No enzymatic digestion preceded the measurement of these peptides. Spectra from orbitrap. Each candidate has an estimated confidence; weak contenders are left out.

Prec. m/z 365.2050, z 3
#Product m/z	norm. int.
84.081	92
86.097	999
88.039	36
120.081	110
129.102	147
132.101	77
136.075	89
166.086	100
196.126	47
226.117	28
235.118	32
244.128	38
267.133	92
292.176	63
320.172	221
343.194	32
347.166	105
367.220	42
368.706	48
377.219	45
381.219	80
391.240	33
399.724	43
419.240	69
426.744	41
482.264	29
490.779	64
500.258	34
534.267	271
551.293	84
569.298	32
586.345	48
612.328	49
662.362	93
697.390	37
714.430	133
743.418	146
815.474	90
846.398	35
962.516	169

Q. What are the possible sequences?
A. {"RYVDKVSNL": 0.99}

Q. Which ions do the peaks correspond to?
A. 132.101 y1, 320.172 b2, 419.240 b3, 534.267 b4, 662.362 b5, 381.219 b6 2+, 743.418 b6-H2O, 292.176 a2, 244.128 internal DK, 84.081 K-NH3 immonium, 86.097 L/I immonium, 88.039 D immonium, 136.075 Y immonium

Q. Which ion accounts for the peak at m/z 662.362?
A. m/z 662.362 corresponds to b5, i.e. the first 5 residues (RYVDK), charge 1+.

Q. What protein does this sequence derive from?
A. Probable RNA/DNA demethylase ALKBH6 (ALKBH6, Q3KRA9), residues 81 to 89.

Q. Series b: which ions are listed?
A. b2, b3, b4, b5 and b6.

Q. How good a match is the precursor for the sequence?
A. Using the theoretical m/z of 365.2049, one obtains an error of +0.4 ppm.